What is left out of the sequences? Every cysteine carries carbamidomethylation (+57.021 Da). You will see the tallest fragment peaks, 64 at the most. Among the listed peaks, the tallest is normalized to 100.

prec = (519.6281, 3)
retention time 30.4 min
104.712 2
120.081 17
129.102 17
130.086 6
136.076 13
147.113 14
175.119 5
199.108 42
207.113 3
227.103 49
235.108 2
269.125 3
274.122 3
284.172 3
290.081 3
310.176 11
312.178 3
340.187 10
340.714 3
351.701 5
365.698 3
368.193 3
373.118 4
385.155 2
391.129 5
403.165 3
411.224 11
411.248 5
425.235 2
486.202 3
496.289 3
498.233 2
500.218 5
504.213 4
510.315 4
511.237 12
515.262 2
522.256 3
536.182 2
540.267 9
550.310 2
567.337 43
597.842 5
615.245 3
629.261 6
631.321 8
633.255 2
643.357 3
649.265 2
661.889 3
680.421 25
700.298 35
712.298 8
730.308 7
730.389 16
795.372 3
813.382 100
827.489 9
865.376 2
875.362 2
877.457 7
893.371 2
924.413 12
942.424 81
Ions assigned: 175.12 -> y1 +R | 312.18 -> y2 +H | 411.25 -> y3 +V | 510.32 -> y4 +V | 567.34 -> y5 +G | 284.17 -> y5++ | 680.42 -> y6 +L | 340.71 -> y6++ | 827.49 -> y7 +F | 597.84 -> y11++ | 661.89 -> y12++ +K | 235.11 -> b2 +YA | 631.32 -> b6 | 730.39 -> b7 +V | 365.70 -> b7++ | 877.46 -> b8 +F | 550.31 -> y5-NH3 | 207.11 -> a2 | 269.13 -> int(PGN) | 368.19 -> int(PGNV) | 515.26 -> int(PGNVF) | 120.08 -> imm. F | 136.08 -> imm. Y
Match: YAKPGNVFLGVVHR
Chance of being right: 0.99
Formula: C73H113N21O17
Calculated mass: 1555.8623 Da
Bond coverage: 10 of 13
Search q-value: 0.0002
Observed mass: 1555.862 Da

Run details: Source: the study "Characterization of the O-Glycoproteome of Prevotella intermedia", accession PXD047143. The biological source of the sample is Prevotella intermedia ATCC 25611 = DSM 20706. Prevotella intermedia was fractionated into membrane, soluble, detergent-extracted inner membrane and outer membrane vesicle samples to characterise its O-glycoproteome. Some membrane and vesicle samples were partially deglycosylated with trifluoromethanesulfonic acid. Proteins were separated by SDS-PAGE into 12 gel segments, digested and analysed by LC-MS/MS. Recorded for this sample: strain: ATCC 25611. Digestion enzyme: trypsin. Instrument = Orbitrap Fusion Lumos; fragmentation = HCD.